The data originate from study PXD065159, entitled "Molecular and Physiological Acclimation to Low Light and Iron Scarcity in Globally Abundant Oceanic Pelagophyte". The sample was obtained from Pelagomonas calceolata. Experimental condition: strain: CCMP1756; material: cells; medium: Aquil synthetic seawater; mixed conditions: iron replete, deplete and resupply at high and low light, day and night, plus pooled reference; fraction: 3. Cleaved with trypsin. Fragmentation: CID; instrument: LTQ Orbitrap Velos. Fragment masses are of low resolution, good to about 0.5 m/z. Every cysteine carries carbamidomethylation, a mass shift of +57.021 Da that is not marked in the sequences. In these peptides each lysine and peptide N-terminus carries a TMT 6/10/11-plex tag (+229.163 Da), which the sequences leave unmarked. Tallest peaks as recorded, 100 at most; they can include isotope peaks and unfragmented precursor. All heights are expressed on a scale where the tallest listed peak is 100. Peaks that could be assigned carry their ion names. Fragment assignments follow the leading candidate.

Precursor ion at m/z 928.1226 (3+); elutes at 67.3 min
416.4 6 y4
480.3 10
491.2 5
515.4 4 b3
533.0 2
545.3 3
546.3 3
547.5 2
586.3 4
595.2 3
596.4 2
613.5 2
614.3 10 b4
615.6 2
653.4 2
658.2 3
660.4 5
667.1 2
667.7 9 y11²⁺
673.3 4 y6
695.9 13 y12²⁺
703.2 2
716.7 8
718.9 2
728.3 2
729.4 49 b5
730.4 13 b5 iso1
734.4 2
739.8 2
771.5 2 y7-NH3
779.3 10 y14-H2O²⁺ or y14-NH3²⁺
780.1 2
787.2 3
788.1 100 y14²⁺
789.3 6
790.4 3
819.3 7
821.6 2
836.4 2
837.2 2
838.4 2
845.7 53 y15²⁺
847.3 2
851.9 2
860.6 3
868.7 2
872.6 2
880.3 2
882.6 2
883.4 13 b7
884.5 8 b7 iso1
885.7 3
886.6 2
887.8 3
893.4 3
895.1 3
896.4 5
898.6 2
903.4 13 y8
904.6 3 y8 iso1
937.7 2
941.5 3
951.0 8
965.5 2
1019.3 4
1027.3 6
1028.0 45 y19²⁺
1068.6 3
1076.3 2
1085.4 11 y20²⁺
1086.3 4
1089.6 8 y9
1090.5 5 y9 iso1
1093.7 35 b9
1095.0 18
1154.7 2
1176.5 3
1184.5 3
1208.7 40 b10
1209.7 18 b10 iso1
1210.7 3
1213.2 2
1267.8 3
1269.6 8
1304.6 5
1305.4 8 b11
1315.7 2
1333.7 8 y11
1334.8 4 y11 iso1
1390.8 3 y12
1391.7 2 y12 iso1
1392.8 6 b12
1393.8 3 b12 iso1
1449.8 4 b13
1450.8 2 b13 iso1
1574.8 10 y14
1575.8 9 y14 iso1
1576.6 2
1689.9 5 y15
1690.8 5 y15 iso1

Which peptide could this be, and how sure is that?
DIGVDPGPIDPSGPFWDDQEGLAR
P(correct): 0.99
Close rivals: none found